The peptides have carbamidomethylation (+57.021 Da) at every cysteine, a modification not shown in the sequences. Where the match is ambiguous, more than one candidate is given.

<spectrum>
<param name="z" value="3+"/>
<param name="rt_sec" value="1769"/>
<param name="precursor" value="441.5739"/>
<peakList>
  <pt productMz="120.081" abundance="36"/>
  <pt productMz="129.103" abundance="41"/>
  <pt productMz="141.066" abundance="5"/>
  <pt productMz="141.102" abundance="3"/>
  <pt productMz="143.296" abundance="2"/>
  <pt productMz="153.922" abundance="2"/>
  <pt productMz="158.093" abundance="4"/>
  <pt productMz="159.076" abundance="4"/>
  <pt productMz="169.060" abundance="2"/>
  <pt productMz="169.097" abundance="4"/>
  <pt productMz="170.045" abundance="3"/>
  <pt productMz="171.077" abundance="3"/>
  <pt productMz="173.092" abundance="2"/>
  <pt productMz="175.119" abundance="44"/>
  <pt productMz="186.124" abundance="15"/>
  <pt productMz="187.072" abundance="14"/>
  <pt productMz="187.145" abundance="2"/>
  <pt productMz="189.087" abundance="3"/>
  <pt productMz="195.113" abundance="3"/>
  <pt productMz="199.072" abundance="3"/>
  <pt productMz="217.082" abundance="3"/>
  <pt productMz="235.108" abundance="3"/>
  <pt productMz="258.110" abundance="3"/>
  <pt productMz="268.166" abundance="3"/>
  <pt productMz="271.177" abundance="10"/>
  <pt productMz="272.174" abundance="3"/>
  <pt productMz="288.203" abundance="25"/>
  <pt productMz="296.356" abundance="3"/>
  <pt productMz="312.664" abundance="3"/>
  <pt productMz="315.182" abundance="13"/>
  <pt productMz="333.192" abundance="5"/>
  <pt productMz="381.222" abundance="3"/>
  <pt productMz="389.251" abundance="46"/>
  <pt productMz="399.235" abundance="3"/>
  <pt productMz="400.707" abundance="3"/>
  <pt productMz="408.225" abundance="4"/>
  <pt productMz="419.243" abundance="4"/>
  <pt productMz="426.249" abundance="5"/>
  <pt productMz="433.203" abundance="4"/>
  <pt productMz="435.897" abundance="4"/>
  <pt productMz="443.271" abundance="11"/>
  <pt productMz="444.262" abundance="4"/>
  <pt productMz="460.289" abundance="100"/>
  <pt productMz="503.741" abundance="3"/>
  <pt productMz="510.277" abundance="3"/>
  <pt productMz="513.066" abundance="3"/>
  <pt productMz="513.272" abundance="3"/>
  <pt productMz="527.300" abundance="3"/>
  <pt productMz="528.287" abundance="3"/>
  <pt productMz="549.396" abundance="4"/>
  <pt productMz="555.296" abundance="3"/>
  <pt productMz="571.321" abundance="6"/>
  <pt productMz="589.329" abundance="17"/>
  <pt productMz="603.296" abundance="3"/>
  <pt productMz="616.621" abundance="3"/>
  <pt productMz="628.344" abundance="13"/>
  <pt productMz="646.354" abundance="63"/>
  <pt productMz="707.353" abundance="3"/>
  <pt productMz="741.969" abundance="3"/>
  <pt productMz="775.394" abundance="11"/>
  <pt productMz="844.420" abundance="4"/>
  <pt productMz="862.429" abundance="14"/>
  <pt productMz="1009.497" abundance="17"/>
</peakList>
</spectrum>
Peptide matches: {"KGKFSEGEATLR": "secure, 99%"}
Modified residues: none | Theoretical neutral mass: 1321.6990 Da | Mass error: +0.6 ppm | Share of listed intensity explained: 75% | From protein: Glutamine--tRNA ligase (QARS1, P47897) | Order not fixed by the main ion series: K1-G2
Assigned peaks:
m/z 460.29: y4
m/z 646.35: y6
m/z 389.25: y3
m/z 175.12: y1
m/z 120.08: immonium F
m/z 288.20: y2
m/z 589.33: y5
m/z 1009.50: y9
m/z 186.12: b2
m/z 862.43: y8
m/z 187.07: int EG
m/z 628.34: y6-H2O
m/z 775.39: y7
m/z 271.18: y2-NH3
m/z 571.32: y5-H2O
m/z 333.19: int GKF
m/z 169.10: b2-NH3
m/z 844.42: y8-H2O
m/z 435.90: precursor-NH3+++
m/z 444.26: b4-NH3
m/z 158.09: y1-NH3
m/z 159.08: int EG-CO
m/z 199.07: int SE-H2O
m/z 217.08: int SE
m/z 235.11: int FS
m/z 189.09: int SE-CO
m/z 258.11: int GEA
m/z 173.09: int AT
m/z 169.06: int EG-H2O

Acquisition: The specimen is from Homo sapiens. The peptides result from digestion with trypsin. Peptide fragmentation: HCD.